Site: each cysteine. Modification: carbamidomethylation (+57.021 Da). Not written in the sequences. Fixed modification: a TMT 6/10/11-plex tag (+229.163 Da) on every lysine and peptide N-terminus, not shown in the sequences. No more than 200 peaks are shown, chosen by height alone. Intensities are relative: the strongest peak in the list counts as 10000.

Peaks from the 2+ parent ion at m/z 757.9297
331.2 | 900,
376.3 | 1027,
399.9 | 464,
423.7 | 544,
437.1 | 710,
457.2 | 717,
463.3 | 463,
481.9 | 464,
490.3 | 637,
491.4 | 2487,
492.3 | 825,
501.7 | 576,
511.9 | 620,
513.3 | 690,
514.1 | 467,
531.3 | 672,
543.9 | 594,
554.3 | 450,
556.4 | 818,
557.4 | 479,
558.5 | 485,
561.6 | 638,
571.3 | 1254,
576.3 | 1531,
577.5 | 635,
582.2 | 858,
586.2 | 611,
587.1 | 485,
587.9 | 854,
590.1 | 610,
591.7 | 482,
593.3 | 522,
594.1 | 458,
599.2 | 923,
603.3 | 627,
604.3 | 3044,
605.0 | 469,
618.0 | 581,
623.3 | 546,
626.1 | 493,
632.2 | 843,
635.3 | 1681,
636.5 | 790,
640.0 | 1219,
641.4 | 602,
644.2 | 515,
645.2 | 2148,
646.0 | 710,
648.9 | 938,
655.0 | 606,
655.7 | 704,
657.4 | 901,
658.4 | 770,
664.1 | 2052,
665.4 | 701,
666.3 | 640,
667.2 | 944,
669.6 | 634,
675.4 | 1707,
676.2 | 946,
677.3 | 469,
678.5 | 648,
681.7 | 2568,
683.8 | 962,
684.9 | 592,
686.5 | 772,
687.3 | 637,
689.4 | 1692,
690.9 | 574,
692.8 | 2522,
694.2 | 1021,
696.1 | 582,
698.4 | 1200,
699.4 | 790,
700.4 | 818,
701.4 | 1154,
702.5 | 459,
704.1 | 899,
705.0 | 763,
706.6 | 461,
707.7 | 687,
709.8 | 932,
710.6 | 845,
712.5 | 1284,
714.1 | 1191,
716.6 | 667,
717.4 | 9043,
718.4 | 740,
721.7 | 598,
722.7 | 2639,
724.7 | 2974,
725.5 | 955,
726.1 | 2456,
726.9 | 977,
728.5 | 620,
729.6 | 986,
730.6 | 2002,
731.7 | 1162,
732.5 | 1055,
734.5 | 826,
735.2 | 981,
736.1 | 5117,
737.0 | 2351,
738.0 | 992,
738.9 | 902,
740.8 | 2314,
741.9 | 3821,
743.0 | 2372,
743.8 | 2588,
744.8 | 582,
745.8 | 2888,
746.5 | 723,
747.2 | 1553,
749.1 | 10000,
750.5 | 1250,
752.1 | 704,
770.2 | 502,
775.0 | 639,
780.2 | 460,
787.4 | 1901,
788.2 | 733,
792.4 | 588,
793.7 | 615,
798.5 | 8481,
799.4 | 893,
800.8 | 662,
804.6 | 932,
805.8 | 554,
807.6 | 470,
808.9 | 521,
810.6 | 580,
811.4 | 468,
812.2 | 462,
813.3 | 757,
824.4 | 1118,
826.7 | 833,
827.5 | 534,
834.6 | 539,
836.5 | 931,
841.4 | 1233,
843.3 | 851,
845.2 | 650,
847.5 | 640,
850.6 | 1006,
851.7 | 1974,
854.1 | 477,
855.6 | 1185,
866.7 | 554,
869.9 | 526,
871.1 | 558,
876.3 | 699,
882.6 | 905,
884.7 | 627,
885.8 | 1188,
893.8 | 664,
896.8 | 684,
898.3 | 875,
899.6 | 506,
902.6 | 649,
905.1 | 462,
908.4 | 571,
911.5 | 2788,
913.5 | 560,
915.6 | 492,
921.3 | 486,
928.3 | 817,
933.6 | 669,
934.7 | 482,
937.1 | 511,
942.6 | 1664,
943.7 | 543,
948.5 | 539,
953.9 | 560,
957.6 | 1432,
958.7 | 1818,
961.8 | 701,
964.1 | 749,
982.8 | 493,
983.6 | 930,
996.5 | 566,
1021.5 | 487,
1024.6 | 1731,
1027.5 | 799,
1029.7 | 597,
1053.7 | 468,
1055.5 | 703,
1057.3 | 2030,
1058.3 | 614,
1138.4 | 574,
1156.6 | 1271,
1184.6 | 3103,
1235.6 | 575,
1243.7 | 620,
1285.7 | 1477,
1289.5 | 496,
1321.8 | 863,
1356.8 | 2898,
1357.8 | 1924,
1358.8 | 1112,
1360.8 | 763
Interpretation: TCLLPQLTSPR
Reliability: 0.99
Mods: only the fixed ones
Chemical formula: C63[13C]4H116N17[15N]O19S
Error: -2.7 ppm
Explained intensity: 23%
Source protein: Cullin-associated NEDD8-dissociated protein 1 (Cand1, P97536)
Observed mass: 1513.845 Da
Specificity: one end was not made by the enzyme
Marked peaks: 331.2 (b(1)) | 463.3 (a(2)) | 576.3 (a(3)) | 604.3 (b(3)) | 689.4 (a(4)) | 701.4 (y(6)) | 702.5 (y(6) isotope) | 717.4 (b(4)) | 718.4 (b(4) isotope) | 749.1 (precursor-18(2+)) | 798.5 (y(7)) | 799.4 (y(7) isotope) | 911.5 (y(8)) | 942.6 (b(6)) | 943.7 (b(6) isotope) | 1024.6 (y(9)) | 1055.5 (b(7)) | 1156.6 (b(8)) | 1184.6 (y(10)) | 1243.7 (b(9))

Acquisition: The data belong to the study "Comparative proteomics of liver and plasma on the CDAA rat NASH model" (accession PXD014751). Organism of origin: Rattus norvegicus. Liver homogenised, or plasma depleted of six abundant proteins; SDS denaturation, TCEP/iodoacetamide, acetone precipitation, trypsin/LysC digest, TMT labelling, high-pH reversed-phase fractionation into 8 fractions; nanoLC C18 75 cm, Orbitrap Fusion Lumos SPS-MS3. Proteolysis: trypsin. MS2 spectra: CID, acquired on Orbitrap Fusion Lumos. Fragment masses are of low resolution, good to about 0.5 m/z.